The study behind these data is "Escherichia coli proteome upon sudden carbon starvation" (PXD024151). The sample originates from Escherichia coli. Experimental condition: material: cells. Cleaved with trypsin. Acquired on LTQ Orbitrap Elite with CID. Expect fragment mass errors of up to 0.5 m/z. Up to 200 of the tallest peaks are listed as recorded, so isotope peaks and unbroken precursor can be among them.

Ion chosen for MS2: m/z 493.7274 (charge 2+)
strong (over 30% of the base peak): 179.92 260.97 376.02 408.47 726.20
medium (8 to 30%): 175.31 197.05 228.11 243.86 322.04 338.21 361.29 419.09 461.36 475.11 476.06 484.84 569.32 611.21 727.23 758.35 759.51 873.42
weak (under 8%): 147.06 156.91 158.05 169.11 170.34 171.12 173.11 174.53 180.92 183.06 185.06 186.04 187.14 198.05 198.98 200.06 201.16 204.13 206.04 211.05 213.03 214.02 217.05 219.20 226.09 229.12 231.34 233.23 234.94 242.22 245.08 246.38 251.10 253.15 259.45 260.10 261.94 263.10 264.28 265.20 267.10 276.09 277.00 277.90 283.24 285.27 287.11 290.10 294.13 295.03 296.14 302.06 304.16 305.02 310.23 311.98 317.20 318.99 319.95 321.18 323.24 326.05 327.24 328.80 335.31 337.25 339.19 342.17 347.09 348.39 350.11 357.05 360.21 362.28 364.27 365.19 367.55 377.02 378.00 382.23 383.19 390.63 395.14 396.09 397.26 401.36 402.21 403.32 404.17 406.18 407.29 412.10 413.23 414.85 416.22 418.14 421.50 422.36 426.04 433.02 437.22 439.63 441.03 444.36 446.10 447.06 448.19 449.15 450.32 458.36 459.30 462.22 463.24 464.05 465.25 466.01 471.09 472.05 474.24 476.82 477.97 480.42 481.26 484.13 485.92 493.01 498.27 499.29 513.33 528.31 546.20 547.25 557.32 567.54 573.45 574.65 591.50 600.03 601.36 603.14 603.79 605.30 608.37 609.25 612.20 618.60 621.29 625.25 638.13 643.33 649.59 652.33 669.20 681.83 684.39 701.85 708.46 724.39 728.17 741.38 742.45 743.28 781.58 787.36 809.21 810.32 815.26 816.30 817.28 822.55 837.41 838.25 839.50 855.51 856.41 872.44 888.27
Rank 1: LM[Oxidation]DLGCYR, very high
Modifications: oxidation on M2 | Molecular formula: C41H67N11O13S2 | Theoretical neutral mass: 985.4361 Da | Precursor error: +4.2 ppm | Explained intensity: 28% | From protein: Small ribosomal subunit protein uS13 (rpsM, P0A7T1) | Measured neutral mass: 985.440 Da | Stretches of unproven order: L4-G5
Identified fragments: 726.20 = y6, 376.02 = b3, 260.97 = b2, 611.21 = y5, 727.23 = y6 13C, 484.84 = p-H2O++, 873.42 = y7, 175.31 = y1, 338.21 = y2, 441.03 = y3, 612.20 = y5 13C, 377.02 = b3 13C, 546.20 = b5, 547.25 = b5 13C